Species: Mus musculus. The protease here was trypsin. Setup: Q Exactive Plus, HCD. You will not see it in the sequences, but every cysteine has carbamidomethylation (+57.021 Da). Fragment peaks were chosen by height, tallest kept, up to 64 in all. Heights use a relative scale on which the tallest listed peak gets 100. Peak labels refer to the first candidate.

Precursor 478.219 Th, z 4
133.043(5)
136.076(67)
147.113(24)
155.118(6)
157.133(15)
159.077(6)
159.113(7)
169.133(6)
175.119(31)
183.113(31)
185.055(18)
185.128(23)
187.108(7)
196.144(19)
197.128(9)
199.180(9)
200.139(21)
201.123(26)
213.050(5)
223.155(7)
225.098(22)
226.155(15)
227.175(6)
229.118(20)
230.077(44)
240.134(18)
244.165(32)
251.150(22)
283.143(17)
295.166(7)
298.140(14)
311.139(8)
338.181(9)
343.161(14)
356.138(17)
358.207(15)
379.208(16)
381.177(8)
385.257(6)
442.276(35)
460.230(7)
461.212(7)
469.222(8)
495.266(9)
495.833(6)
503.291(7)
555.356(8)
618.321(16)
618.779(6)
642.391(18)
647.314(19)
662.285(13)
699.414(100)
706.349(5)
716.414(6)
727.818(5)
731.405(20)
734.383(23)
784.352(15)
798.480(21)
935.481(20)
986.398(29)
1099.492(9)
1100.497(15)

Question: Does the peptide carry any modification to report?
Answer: No modifications to list.

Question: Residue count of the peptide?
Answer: Residues: 16.

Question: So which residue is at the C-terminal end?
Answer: K (lysine).

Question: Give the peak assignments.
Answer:
* 133.043 = imm C(cam)
* 147.113 = y1+
* 201.123 = a2+
* 226.155 = y2-H2O+
* 229.118 = b2+
* 244.165 = y2+
* 338.181 = int(SHL)
* 343.161 = b3+
* 356.138 = int(MSH)
* 358.207 = y3+
* 469.222 = int(LMSH)
* 495.266 = y4+
* 618.779 = y10++
* 662.285 = y11++
* 727.818 = y12++
* 986.398 = y8+
* 1099.492 = y9+

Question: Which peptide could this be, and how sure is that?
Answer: LDNLMSHLSDCEHNPK [confident]

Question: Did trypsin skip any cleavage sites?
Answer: No.

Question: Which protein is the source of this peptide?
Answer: E3 ubiquitin-protein ligase NRDP1 (Rnf41, Q8BH75), residues 96 to 111.

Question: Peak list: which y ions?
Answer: y1, y2, y3, y4, y8, y9, y10, y11 and y12.

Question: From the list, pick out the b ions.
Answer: b2 and b3.